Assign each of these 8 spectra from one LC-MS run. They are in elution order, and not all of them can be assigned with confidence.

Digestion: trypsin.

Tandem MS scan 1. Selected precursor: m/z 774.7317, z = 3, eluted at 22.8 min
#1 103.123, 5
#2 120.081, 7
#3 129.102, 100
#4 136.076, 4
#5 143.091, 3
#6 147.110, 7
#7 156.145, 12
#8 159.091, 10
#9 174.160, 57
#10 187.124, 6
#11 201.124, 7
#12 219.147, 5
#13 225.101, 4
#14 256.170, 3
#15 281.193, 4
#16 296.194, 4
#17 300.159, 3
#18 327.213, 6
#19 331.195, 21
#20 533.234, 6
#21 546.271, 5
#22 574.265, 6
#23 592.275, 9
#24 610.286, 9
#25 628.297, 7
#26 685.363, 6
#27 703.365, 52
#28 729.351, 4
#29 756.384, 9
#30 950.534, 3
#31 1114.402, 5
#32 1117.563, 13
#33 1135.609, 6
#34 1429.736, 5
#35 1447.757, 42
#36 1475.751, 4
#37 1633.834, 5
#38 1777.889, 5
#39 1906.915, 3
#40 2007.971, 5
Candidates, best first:
1) VTITESGWPSQGQTYGKAVPSK at M+1 (prob. 0.90)
Monoisotopic mass: 2320.1699 Da | Neutral mass: 2321.173 Da (M+1 peak) | Residues the ladder does not order: V1-T2, S6-G7, P9-Q11, G12-Q13, T14-V19, P20-K22
Interpreted peaks: 331.20 y3 +PSK; 950.53 y9; 1135.61 y11 +GQ; 1447.76 y14 +PSQ; 1633.83 y15 +W; 1777.89 y17 +SG; 1906.92 y18 +E; 2007.97 y19 +T; 201.12 b2 +VT; 129.10 y1-18; 1429.74 y14-18; 296.19 b3-18; 136.08 immonium Y; 159.09 immonium W

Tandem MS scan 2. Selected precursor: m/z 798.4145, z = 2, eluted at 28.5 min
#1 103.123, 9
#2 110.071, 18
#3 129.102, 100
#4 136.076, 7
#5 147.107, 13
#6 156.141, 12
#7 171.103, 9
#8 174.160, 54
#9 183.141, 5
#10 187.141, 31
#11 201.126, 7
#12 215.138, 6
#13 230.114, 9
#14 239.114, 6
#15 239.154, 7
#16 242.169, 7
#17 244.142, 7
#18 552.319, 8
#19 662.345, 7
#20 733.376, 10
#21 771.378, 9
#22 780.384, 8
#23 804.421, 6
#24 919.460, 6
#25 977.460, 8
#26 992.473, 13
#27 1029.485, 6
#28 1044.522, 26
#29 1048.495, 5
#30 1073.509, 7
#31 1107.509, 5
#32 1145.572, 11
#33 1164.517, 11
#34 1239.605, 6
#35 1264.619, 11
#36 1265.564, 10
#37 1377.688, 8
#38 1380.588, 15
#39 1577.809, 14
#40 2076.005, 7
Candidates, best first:
1) SLLHTPVDLENETK (prob. 0.85)
Monoisotopic mass: 1594.8203 Da | Neutral mass: 1594.814 Da | Residues the ladder does not order: S1-L2, L3-H4, P6-D8, L9-K14
Interpreted peaks: 733.38 y6; 1044.52 y9 +PVD; 1145.57 y10 +T; 201.13 b2 +SL; 552.32 b5 +LHT; 129.10 y1-18; 1264.62 y11-18; 1377.69 y12-18; 110.07 immonium H

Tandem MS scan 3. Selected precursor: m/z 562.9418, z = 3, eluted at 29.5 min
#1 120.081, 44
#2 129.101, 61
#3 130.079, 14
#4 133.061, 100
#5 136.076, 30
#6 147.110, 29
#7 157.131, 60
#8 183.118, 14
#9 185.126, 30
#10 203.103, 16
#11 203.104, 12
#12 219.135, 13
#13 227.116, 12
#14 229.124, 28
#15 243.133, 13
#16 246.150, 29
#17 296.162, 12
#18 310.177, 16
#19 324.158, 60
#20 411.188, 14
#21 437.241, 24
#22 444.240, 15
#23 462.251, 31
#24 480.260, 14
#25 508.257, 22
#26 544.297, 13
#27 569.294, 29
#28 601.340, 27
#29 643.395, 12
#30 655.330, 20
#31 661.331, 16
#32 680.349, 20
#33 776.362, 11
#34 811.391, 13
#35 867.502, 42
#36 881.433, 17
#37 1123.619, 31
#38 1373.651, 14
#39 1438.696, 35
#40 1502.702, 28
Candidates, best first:
1) ALELFRN(+0.98)DM(+15.99)AAQYK (prob. 0.20)
2) ALELFRNDM(+15.99)AAQ(+0.98)YK (prob. 0.05)
Localization is not certain.
Neutral mass: 1685.804 Da
Interpreted peaks under the best match: 147.11 y1 +K; 310.18 y2 +Y; 1373.65 y11; 1502.70 y12 +E; 185.13 b2 +AL; 129.10 y1-18; 1438.70 y12-64; 296.16 b3-18; 157.13 a2; 120.08 immonium F; 136.08 immonium Y

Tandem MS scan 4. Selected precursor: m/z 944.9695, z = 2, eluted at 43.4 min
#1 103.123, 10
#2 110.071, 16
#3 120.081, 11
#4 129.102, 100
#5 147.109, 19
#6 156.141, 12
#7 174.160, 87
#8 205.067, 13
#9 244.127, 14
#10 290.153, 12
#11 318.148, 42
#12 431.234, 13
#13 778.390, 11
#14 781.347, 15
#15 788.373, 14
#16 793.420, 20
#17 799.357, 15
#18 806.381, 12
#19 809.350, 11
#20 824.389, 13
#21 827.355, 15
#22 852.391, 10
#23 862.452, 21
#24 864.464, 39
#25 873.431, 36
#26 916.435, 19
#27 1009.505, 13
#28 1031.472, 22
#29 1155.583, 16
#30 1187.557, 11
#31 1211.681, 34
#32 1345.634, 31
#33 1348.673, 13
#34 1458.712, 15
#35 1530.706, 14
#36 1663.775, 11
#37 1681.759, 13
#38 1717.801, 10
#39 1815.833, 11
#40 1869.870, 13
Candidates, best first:
1) M(+15.99)GIIIGTGVN(+0.98)GAYYESVK (prob. 0.90)
Monoisotopic mass: 1887.9288 Da | Neutral mass: 1887.924 Da | Residues the ladder does not order: M1-G2, G6-T7, G8-V9, G11-A12, Y13-K18
Interpreted peaks: 788.37 y6; 916.44 y8 +GA; 1031.47 y9 +N(+0.98); 1187.56 y11 +GV; 1345.63 y13 +GT; 1458.71 y14 +I; 205.07 b2 +M(+15.99)G; 318.15 b3 +I; 431.23 b4 +I; 129.10 y1-18; 862.45 y17-18^2; 290.15 a3

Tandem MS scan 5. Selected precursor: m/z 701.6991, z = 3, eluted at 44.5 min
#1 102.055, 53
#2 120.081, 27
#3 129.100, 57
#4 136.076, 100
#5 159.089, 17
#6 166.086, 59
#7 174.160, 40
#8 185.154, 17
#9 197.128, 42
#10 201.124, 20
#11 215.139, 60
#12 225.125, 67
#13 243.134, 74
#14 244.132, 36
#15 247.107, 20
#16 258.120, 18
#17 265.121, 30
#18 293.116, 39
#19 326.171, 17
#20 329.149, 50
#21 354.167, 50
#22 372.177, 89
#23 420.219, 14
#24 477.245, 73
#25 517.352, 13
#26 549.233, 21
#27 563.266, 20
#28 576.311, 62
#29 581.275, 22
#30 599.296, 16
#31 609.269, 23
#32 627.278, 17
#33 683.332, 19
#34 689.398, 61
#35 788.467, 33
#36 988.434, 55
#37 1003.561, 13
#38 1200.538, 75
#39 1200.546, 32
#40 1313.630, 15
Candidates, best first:
1) DAGLQKEDIDDIVLVGGSTR at M+2 (prob. 0.90)
Monoisotopic mass: 2100.0699 Da | Neutral mass: 2102.075 Da (M+2 peak) | Residues the ladder does not order: D1-D11, G17-R20
Interpreted peaks: 420.22 y4; 477.25 y5 +G; 576.31 y6 +V; 689.40 y7 +L; 788.47 y8 +V; 1200.54 b11; 1313.63 b12 +I; 102.06 immonium E

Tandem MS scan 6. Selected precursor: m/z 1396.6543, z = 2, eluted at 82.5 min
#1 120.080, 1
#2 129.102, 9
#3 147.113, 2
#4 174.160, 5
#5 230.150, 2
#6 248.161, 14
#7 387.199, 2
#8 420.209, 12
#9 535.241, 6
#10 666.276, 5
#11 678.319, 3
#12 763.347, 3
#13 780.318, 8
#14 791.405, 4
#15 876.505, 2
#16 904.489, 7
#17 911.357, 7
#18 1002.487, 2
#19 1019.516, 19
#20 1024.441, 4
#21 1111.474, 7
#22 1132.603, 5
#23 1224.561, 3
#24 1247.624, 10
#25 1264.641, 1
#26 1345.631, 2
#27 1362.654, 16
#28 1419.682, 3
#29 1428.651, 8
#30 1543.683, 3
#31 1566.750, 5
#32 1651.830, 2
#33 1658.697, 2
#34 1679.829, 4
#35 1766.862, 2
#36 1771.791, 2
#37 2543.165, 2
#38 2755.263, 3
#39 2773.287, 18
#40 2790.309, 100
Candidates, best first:
1) RTEYQLLDIDDGFLSLMNMDGDTK at M+2 (prob. 0.99)
Monoisotopic mass: 2789.2888 Da | Neutral mass: 2791.294 Da (M+2 peak) | Residues the ladder does not order: R1-E3, Y4-Q5, G21-D22
Interpreted peaks: 147.11 y1 +K; 248.16 y2 +T; 420.21 y4 +GD; 535.24 y5 +D; 666.28 y6 +M; 780.32 y7 +N; 911.36 y8 +M; 1024.44 y9 +L; 1111.47 y10 +S; 1224.56 y11 +L; 1428.65 y13 +GF; 1543.68 y14 +D; 1658.70 y15 +D; 1771.79 y16 +I; 387.20 b3 +RTE; 678.32 b5 +YQ; 791.41 b6 +L; 904.49 b7 +L; 1019.52 b8 +D; 1132.60 b9 +I; 1247.62 b10 +D; 1362.65 b11 +D; 1419.68 b12 +G; 1566.75 b13 +F; 1679.83 b14 +L; 1766.86 b15 +S; 2543.17 b22; 129.10 y1-18; 230.15 y2-18; 1002.49 b8-17; 1345.63 b11-17; 1651.83 a14; 2790.31 precursor; 120.08 immonium F

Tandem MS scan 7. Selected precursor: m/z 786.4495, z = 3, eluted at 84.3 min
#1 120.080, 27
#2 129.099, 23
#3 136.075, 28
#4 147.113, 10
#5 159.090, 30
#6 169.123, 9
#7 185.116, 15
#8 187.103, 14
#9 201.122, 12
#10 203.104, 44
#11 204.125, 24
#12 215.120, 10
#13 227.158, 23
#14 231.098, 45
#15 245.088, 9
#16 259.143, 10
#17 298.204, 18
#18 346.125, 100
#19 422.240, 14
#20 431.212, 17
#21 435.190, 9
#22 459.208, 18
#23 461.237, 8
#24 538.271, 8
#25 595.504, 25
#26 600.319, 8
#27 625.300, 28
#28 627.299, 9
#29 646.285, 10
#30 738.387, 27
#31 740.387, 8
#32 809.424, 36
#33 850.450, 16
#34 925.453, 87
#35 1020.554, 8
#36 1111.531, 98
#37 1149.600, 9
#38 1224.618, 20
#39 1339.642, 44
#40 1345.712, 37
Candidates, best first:
1) LLALTEAAKVPVEGIWADIFAK at M+2 (prob. 0.60)
Neutral mass: 2356.327 Da (M+2 peak)
Interpreted peaks: 147.11 y1 +K; 850.45 y7; 1020.55 y9 +GI; 1149.60 y10 +E; 1345.71 y12 +PV; 201.12 y2-17; 120.08 immonium F; 159.09 immonium W

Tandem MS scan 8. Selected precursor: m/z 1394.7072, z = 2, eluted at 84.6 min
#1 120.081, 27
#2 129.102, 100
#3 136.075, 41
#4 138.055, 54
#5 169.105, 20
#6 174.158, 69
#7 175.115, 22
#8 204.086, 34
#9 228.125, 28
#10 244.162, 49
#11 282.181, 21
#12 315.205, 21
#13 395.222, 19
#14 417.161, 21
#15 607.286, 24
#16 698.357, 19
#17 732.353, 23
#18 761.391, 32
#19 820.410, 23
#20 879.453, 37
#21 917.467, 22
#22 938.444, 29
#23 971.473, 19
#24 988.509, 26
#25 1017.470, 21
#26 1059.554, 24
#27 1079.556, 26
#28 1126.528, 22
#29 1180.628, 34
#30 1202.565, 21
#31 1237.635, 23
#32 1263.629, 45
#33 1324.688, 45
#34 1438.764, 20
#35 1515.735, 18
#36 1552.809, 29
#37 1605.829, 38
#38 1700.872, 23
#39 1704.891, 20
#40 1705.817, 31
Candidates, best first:
1) LSEEAPALFQFDISSGNLQFYLAPK at M+3 (prob. 0.40)
2) LSEEAPALFQ(+0.98)FDISSGNLQFYLAPK at M+2 (prob. 0.05)
The extra dalton could be deamidation or an isotope peak.
Neutral mass: 2787.400 Da (M+3 peak)
Interpreted peaks under the best match: 244.16 y2 +PK; 315.21 y3 +A; 1237.64 y11; 1324.69 y12 +S; 1552.81 y14 +DI; 129.10 y1-18; 120.08 immonium F; 136.08 immonium Y